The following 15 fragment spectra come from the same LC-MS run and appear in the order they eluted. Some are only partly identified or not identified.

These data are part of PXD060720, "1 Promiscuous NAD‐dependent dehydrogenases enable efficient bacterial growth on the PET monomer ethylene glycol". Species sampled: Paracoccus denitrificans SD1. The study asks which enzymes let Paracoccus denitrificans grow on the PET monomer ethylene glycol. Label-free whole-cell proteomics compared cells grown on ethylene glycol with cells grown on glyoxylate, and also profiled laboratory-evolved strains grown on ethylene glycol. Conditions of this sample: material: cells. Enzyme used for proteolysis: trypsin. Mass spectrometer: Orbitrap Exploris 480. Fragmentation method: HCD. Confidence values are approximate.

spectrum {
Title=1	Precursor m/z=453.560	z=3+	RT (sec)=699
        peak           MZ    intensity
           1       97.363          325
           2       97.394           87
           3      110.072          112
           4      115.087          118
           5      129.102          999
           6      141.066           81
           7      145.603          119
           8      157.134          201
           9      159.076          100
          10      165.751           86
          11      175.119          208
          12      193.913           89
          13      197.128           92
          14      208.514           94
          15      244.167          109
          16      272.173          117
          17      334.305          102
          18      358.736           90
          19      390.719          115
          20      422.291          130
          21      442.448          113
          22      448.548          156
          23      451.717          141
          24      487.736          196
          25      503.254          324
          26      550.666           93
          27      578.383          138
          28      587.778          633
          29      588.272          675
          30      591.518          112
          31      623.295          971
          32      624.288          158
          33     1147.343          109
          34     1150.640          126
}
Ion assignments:
- 157.134: a2
- 175.119: y1
- 487.736: y7(2+)
- 587.778: y9(2+)
- 623.295: y10(2+)
Putative IDs:
- LAEAERQEQER	90%
Modified residues: none
Backbone bonds with an ion: 4 of 10
Source protein: Protein TolA (DI616_10540, A0A533I3Z2)

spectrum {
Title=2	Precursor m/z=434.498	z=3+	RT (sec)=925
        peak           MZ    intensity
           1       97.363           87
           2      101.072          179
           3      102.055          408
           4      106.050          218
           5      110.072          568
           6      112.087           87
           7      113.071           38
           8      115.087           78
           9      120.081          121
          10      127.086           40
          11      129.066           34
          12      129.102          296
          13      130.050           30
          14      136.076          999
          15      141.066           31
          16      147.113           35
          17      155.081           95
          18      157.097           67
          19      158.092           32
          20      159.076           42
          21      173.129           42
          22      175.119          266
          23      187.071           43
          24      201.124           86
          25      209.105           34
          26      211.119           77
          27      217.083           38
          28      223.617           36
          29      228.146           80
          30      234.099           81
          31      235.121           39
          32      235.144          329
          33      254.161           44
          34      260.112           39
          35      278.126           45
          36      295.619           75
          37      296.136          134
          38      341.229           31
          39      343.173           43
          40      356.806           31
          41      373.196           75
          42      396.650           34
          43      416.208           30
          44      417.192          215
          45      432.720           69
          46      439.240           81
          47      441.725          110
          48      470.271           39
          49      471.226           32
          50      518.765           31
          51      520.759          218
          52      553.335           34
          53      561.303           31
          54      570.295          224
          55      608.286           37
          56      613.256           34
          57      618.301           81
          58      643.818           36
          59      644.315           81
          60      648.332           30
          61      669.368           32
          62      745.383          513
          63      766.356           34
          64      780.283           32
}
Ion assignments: nothing assigned
Putative IDs: no peptide assigned

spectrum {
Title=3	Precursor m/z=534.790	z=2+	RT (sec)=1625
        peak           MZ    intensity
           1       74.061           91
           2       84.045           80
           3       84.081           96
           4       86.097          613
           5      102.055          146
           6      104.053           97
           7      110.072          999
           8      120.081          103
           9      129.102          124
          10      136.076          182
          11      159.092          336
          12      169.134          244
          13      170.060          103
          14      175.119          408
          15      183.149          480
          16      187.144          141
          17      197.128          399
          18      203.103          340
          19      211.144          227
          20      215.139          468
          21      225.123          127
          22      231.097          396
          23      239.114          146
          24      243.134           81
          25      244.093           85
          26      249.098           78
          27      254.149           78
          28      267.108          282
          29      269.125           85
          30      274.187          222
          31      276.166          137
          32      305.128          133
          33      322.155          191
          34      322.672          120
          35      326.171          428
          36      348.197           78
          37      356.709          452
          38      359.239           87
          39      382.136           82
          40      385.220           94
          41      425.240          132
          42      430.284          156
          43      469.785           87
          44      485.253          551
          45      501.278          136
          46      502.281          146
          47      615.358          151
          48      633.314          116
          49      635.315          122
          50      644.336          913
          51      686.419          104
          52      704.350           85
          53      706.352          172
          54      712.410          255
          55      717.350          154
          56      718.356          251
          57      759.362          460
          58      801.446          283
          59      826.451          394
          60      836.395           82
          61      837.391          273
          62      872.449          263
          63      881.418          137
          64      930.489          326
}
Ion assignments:
- 84.045: immonium E-H2O
- 86.097: immonium L/I
- 102.055: a1
- 175.119: y1
- 215.139: a2
- 225.123: b2-H2O
- 243.134: b2
- 269.125: int(GGPG)
- 348.197: y7-NH3(2+)
- 356.709: y7(2+)
- 359.239: y3
- 385.220: y8(2+)
- 615.358: y6
- 712.410: y7
- 826.451: y9
Putative IDs:
- ELGGPGQAALR	90%
Modified residues: none
Backbone bonds with an ion: 6 of 10
Source protein: Molybdopterin-synthase adenylyltransferase (Pden_1945, A1B3E4)
Likely co-fragmented peptide: HEDLVAEVR [z=2] - b2 267.108, y2 274.187, b3 382.136, y6 686.419, y7 801.446, y8 930.489

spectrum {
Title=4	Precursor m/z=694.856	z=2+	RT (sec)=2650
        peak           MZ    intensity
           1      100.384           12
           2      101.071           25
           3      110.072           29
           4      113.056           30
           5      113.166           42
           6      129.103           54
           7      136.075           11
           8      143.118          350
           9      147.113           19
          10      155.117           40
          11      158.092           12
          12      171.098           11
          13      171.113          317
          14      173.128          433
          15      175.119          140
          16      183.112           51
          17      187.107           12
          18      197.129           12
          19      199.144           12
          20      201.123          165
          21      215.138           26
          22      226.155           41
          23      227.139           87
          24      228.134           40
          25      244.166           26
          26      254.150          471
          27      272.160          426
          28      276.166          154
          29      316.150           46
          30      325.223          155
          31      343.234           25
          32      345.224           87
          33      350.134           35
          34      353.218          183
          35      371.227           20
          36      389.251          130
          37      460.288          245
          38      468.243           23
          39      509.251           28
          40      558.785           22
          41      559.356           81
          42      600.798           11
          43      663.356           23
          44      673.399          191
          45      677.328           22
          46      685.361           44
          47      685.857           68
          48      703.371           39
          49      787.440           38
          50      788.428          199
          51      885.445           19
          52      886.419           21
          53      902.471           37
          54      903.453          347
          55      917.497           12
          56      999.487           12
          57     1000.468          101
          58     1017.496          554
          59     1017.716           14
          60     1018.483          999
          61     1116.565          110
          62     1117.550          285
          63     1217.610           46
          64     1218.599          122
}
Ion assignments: nothing assigned
Putative IDs: no reliable match

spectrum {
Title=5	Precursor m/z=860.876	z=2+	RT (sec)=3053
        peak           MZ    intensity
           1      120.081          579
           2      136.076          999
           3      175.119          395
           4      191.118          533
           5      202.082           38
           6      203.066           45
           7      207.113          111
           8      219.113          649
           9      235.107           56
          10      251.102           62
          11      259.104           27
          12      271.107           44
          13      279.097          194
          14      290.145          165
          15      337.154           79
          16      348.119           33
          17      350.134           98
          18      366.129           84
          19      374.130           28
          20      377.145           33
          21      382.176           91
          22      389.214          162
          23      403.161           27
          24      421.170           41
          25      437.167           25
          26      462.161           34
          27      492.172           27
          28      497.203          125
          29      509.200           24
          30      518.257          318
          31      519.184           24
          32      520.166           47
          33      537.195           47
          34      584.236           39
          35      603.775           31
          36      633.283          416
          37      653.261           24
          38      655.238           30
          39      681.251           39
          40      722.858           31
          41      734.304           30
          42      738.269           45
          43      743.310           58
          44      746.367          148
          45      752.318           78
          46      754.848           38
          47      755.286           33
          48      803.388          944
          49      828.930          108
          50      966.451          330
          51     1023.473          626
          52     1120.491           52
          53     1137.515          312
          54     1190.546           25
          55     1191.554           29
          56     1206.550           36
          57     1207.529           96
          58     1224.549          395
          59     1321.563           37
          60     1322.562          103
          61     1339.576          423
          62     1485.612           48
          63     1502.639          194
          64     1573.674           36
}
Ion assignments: nothing assigned
Putative IDs: no confident match

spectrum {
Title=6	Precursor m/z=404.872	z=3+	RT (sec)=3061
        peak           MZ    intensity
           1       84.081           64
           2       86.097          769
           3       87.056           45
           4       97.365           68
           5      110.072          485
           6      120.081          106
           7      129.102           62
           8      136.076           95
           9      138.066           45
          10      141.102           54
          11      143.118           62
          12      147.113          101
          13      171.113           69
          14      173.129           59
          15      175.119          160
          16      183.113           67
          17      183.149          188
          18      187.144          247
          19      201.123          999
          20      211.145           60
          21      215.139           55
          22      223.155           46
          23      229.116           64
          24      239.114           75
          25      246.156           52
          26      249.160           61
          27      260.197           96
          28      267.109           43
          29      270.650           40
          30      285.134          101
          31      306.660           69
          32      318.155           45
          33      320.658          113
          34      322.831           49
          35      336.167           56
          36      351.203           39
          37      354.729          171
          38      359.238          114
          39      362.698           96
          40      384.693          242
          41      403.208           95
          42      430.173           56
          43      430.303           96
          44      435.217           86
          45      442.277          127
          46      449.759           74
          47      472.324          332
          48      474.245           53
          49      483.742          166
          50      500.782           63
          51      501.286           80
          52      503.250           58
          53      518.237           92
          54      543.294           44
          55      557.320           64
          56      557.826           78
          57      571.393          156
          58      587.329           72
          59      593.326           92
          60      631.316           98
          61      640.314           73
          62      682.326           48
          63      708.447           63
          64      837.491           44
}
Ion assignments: nothing assigned
Putative IDs: no confident match
Several fragments fit a peptide of similar m/z: PLYEHVLIAR [z=3] - y1 175.119, b2 211.145, y2 246.156, y3 359.238, y4 472.324, b4 503.250, y5 571.393, y6 708.447, y7 837.491

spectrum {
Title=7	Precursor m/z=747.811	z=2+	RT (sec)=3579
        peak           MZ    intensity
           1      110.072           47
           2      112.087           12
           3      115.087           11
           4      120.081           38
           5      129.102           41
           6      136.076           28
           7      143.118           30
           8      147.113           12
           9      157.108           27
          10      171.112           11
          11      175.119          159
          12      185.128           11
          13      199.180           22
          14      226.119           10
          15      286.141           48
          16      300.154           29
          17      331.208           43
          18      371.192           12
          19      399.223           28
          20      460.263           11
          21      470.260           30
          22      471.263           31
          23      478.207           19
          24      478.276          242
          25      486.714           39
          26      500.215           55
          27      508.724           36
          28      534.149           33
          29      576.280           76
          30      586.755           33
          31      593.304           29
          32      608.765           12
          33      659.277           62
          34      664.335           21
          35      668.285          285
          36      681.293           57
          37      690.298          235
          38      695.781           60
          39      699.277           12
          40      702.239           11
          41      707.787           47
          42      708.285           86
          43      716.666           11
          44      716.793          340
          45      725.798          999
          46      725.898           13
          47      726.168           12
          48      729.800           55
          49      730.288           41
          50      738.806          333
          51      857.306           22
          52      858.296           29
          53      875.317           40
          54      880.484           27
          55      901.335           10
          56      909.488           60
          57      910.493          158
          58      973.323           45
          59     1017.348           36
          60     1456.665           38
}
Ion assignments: nothing assigned
Putative IDs: not identified

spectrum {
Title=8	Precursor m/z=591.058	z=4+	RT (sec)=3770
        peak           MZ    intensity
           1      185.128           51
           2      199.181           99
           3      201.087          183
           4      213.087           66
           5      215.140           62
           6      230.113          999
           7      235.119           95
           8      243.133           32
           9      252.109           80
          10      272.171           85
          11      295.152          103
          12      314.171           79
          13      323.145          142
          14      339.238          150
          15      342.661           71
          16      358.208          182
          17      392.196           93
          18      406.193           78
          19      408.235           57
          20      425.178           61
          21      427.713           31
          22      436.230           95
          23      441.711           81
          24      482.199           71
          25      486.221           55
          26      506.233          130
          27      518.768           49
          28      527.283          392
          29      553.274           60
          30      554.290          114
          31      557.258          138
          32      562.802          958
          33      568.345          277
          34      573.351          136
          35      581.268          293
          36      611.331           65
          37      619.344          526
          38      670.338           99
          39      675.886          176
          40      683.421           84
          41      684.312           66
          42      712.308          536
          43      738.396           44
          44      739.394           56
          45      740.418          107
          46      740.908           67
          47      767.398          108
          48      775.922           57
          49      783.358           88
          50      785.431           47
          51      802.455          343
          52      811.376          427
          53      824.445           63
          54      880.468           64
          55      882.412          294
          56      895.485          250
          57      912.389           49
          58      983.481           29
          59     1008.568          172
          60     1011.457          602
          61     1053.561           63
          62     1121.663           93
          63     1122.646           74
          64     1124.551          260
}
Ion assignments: nothing assigned
Putative IDs: unassigned

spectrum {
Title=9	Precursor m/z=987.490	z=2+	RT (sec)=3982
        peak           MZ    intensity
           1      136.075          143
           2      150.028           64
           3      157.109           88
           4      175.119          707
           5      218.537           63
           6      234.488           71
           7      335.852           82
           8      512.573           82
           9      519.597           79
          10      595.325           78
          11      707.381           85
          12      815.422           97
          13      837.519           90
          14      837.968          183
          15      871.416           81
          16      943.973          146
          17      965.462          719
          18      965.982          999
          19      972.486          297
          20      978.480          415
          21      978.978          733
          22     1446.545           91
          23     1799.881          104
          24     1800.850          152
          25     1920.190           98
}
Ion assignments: nothing assigned
Putative IDs: unidentified

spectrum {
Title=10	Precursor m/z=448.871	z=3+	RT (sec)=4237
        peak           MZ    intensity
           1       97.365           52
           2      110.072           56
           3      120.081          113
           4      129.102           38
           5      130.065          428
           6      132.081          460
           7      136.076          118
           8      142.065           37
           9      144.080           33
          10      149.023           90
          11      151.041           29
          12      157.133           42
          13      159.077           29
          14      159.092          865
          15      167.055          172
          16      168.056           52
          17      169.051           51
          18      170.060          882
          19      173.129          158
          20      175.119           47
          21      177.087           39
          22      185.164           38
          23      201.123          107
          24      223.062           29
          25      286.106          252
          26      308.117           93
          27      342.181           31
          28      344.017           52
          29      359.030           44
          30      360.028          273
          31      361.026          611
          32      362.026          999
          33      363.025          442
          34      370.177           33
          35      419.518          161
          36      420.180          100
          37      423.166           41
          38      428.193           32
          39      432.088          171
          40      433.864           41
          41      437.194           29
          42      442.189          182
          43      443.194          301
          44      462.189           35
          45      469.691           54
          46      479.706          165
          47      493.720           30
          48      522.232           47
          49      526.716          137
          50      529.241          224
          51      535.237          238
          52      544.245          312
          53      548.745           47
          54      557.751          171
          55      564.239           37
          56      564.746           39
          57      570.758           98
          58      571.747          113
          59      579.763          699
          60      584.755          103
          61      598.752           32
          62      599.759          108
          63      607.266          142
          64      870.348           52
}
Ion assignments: nothing assigned
Putative IDs: no reliable match

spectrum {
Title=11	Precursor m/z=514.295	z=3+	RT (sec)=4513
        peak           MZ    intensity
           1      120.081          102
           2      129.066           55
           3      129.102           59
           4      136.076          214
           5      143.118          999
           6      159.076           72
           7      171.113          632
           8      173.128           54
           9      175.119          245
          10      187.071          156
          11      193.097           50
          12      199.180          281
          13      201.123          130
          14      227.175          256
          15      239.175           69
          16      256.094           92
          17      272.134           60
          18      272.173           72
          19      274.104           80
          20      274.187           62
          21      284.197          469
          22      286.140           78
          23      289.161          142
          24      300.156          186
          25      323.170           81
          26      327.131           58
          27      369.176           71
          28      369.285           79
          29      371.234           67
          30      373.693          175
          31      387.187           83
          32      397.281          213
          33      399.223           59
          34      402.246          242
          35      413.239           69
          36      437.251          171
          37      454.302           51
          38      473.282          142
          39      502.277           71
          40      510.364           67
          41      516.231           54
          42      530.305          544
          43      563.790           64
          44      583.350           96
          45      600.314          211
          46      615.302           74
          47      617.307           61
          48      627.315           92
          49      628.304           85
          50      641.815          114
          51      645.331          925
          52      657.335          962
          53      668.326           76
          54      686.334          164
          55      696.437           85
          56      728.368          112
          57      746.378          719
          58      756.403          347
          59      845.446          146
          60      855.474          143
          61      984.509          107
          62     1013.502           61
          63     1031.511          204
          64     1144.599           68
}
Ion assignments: nothing assigned
Putative IDs: not identified

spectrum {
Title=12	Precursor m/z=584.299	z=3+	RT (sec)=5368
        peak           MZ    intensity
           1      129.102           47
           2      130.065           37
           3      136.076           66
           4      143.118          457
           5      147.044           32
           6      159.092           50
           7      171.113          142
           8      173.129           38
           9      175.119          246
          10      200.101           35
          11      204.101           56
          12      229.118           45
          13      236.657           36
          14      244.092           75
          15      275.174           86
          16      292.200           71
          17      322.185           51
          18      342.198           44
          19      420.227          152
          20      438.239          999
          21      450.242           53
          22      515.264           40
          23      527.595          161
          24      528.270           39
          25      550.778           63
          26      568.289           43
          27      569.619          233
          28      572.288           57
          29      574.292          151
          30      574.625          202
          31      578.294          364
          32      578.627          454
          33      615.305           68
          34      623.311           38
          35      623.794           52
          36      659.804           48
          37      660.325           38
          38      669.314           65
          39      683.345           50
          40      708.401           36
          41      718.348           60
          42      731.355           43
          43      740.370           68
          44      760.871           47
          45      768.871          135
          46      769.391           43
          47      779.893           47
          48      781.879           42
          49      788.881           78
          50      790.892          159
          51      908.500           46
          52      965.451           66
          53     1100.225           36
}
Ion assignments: nothing assigned
Putative IDs: no reliable match

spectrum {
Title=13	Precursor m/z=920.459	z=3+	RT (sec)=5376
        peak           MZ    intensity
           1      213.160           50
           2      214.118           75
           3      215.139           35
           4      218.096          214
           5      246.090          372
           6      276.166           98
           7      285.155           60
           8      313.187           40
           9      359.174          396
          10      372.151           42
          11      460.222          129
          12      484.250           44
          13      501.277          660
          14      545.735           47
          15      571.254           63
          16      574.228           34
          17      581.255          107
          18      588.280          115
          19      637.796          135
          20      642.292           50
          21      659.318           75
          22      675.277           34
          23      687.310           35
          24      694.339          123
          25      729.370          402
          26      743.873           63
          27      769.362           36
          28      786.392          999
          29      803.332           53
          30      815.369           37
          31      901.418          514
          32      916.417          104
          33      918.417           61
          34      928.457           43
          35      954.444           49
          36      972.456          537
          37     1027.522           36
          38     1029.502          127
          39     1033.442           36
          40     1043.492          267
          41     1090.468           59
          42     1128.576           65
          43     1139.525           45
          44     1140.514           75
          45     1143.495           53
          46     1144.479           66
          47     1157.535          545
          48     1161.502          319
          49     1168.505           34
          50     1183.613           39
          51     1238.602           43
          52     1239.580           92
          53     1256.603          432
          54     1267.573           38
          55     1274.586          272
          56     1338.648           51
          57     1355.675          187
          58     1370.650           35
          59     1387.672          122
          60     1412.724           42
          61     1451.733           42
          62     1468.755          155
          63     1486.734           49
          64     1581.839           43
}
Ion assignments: nothing assigned
Putative IDs: unknown

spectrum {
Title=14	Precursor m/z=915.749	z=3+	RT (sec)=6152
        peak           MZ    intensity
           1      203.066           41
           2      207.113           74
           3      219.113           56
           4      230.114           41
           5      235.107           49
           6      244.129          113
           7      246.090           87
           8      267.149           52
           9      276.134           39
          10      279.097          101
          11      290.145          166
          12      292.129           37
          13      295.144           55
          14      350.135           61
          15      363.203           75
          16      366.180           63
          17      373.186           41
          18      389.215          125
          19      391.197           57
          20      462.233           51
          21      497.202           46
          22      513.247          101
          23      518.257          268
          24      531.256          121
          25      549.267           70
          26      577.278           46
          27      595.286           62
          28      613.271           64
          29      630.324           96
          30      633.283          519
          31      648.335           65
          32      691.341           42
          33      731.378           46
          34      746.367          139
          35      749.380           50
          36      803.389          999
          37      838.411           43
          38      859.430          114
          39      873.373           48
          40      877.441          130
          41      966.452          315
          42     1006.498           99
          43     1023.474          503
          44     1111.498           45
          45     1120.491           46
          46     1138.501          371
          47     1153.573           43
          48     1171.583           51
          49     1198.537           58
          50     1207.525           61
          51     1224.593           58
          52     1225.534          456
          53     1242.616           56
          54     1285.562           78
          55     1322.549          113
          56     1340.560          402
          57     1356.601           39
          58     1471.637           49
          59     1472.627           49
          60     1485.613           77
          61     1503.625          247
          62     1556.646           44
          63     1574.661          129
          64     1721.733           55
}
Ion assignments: nothing assigned
Putative IDs: no peptide assigned

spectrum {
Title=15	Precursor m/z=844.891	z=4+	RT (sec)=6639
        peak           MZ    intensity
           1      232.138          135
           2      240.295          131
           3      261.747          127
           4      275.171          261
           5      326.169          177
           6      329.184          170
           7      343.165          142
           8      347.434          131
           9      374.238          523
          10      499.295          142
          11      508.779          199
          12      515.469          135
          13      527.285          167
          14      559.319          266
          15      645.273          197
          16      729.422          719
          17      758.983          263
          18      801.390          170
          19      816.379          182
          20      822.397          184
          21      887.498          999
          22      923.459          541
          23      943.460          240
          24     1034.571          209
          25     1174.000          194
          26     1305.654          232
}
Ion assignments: nothing assigned
Putative IDs: no reliable match